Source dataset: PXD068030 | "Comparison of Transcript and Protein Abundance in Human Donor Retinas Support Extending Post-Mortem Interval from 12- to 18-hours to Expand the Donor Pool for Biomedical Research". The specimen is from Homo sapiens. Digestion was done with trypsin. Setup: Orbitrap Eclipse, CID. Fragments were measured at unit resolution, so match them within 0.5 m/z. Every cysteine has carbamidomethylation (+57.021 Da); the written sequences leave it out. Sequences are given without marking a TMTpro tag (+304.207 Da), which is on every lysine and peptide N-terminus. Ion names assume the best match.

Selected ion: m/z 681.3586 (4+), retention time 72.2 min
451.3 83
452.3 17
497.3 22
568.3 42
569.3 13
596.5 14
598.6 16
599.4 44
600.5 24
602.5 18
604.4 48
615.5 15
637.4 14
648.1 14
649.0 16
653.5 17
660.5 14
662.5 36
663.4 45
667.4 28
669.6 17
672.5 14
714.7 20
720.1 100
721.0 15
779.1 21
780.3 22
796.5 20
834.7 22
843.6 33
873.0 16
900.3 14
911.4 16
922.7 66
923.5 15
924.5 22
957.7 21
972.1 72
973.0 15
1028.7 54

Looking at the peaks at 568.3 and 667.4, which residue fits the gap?
They sit 99.1 apart, and that matches valine (V) (residue mass 99.1).

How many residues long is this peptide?
The peptide has 21 residues.

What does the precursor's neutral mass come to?
2721.405 Da, calculated as (m/z − 1.00728) × 4.

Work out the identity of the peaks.
y4	497.3
y5 +A	568.3
y6 +V	667.4
y7 +L	780.3
y11++	602.5
y13++ +SH	714.7
y14++ +E	779.1
y15++ +E	843.6
y16++ +L	900.3
y17++ +D	957.7
b3 +DEL	662.5
b5 +FD	924.5
b12++	873.0
b13++ +V	922.7
b14++ +V	972.1
b15++ +L	1028.7
y5 isotope	569.3

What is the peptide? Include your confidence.
  DELFDLEESHPQVVLVAANHR (99%)

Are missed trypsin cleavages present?
Zero.